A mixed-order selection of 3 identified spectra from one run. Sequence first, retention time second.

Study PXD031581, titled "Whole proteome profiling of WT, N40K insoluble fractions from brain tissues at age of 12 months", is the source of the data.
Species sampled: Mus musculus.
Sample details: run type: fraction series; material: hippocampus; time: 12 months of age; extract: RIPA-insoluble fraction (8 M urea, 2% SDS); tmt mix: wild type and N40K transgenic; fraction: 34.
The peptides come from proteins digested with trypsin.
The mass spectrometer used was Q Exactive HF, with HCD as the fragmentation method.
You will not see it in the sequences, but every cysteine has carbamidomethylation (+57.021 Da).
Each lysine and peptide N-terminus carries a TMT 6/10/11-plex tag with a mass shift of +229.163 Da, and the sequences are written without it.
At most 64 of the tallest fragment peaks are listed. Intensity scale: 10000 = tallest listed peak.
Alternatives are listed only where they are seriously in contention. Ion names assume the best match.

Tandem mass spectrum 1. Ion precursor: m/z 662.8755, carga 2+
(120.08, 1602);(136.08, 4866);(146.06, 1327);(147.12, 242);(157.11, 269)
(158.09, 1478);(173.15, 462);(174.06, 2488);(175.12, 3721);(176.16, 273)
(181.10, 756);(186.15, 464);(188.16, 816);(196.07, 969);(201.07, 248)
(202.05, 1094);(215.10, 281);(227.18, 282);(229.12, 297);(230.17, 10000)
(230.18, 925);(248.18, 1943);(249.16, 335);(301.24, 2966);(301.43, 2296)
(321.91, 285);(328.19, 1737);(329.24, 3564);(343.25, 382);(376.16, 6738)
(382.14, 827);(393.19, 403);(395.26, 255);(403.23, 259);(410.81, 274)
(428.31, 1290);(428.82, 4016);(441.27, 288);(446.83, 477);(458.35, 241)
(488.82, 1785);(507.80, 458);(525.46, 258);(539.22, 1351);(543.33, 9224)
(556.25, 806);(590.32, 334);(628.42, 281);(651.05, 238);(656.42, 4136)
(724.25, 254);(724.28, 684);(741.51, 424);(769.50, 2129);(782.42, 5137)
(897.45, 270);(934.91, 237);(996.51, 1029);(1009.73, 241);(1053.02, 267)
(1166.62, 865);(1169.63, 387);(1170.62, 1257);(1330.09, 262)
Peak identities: y_1 175.12, y_2 393.19, y_3 556.25, y_5 782.42, y_6 897.45, y_7 996.51, b_1 329.24, b_2 428.31, b_3 543.33, b_4 656.42, b_5 769.50, y_1-H2O 157.11, y_1-NH3 158.09, y_2-NH3 376.16, y_3-NH3 539.22, a_1 301.24, a_4 628.42, a_5 741.51, int(VD) 215.10, int(LL) 227.18, int(DL) 229.12, int(VDL) 328.19, int(YW(diox)) 382.14, int(VDLL) 441.27, imm. Y 136.08, whole tag 230.17
Shortlist:
* VVDLLYW(diox)R (high)
Recorded at 91.0 min

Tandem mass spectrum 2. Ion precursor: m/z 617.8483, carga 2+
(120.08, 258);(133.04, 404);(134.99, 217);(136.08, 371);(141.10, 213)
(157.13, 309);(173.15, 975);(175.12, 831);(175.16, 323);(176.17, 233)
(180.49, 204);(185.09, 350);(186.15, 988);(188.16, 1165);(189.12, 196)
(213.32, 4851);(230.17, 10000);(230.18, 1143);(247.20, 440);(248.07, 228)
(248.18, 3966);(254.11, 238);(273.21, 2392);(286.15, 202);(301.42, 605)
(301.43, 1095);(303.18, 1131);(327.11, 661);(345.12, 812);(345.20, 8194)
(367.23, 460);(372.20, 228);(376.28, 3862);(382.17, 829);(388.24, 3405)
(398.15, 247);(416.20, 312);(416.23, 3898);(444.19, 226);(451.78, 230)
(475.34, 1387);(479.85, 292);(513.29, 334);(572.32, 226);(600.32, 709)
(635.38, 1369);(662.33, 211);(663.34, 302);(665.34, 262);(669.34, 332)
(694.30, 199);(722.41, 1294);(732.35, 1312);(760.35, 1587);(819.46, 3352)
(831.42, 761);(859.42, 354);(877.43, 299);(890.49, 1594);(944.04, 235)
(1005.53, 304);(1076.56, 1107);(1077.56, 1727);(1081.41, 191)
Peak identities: y_1 376.28, y_2 475.34, y_3 635.38, y_4 722.41, y_5 819.46, y_6 890.49, b_1 345.20, b_2 416.23, b_3 513.29, b_4 600.32, b_5 760.35, b_6 859.42, a_2 388.24, a_4 572.32, a_5 732.35, a_6 831.42, int(PS) 185.09, int(SC) 248.07, int(PSC-H2O) 327.11, int(PSC) 345.12, int(PSCV) 444.19, imm. C(cam) 133.04, whole tag 230.17
Shortlist:
* DAPSCVK (very high)
Recorded at 25.2 min

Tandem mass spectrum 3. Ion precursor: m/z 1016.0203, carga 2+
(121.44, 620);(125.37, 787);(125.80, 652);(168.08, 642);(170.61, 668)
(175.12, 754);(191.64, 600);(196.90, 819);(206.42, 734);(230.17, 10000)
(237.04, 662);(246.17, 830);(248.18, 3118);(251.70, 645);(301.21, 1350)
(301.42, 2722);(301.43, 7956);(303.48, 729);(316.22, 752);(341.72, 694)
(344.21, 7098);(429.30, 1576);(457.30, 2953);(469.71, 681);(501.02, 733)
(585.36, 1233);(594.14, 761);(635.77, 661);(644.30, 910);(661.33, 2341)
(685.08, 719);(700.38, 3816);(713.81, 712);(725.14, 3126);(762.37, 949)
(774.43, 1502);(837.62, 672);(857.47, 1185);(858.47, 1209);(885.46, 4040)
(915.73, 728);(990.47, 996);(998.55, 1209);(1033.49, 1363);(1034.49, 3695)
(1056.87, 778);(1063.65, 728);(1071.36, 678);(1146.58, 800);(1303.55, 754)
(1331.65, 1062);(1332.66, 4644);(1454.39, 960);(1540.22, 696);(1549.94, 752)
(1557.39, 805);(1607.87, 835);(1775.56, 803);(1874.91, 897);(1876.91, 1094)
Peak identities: y_1 175.12, y_7 661.33, y_8 762.37, y_11 1033.49, y_12 1146.58, y_14 1331.65, b_1 344.21, b_2 457.30, b_3 585.36, b_4 700.38, b_6 885.46, b_7 998.55, y_7-NH3 644.30, a_1 316.22, a_2 429.30, a_6 857.47, whole tag 230.17, a_6 13C 858.47
Shortlist:
* NLQN(deam)GQLPSSTPASSGSR (very high)
Recorded at 33.6 min